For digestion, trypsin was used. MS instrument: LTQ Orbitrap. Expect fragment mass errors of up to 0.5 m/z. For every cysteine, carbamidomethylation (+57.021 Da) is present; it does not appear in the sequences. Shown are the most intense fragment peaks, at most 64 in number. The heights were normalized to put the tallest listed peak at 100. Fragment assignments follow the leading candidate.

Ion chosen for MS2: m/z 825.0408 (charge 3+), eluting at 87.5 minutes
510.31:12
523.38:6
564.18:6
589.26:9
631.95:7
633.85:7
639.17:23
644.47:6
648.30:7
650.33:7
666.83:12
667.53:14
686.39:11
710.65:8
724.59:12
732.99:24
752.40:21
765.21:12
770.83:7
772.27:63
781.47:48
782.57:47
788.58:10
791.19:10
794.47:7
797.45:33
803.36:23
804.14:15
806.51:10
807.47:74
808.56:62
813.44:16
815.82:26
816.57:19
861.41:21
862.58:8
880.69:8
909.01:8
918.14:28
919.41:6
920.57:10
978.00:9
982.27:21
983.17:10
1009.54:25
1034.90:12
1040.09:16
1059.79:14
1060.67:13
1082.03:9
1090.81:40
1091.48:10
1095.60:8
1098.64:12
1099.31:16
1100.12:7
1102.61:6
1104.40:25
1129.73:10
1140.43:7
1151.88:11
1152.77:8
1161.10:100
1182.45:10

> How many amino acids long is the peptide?
Its length is 20 residues.

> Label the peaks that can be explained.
[(510.31, "y4+"), (639.17, "y5+"), (752.40, "y6+"), (880.69, "y7+"), (1009.54, "y8+"), (1140.43, "y9+"), (686.39, "y11++"), (920.57, "y15++"), (978.00, "y16++"), (1102.61, "b9+"), (631.95, "b10++"), (667.53, "b11++"), (732.99, "b12++"), (797.45, "b13++"), (861.41, "b14++"), (918.14, "b15++"), (982.27, "b16++"), (1040.09, "b17++"), (1104.40, "b18++"), (1161.10, "b19++"), (807.47, "y13-H2O++"), (909.01, "b15-H2O++"), (1095.60, "b18-H2O++")]

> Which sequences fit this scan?
FQQDDAHIFCAMEQIEDEIK(+6.02)
P(correct): 99%

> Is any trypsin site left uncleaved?
The peptide contains none.